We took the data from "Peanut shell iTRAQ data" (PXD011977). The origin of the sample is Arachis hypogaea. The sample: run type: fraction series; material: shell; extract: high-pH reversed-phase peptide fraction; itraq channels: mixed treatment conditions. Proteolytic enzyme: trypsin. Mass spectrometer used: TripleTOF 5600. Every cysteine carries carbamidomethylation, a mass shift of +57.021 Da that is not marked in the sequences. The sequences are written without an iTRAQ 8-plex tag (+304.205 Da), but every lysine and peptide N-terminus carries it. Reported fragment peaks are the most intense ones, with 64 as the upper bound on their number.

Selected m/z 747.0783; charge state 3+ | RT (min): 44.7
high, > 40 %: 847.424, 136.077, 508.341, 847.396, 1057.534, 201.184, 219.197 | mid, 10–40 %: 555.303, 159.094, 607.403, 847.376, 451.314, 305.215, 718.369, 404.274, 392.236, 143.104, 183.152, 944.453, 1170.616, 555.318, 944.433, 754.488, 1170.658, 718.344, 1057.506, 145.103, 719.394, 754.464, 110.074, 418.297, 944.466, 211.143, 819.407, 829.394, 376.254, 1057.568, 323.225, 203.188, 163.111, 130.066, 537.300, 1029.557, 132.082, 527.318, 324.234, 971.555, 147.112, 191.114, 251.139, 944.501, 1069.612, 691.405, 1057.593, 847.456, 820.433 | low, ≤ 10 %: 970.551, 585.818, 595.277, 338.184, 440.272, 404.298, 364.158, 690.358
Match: SYYEPILVTDFVGK
Assignment confidence: confident, 99%
PTMs: only the fixed ones
Elemental formula: C92[13C]14H163N21[15N]2O29
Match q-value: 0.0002
Residues whose order the peaks leave open: S1-Y2, T9-D10
Matched peaks: y1 +K = 451.314, y2 +G = 508.341, y3 +V = 607.403, y4 +F = 754.488, y6 +TD = 970.551, y7 +V = 1069.612, b2 +SY = 555.303, b3 +Y = 718.369, b4 +E = 847.424, b5 +P = 944.466, b6 +I = 1057.568, b7 +L = 1170.616, b2-H2O = 537.300, b4-H2O = 829.394, a2 = 527.318, a6 = 1029.557, imm(Y) = 136.077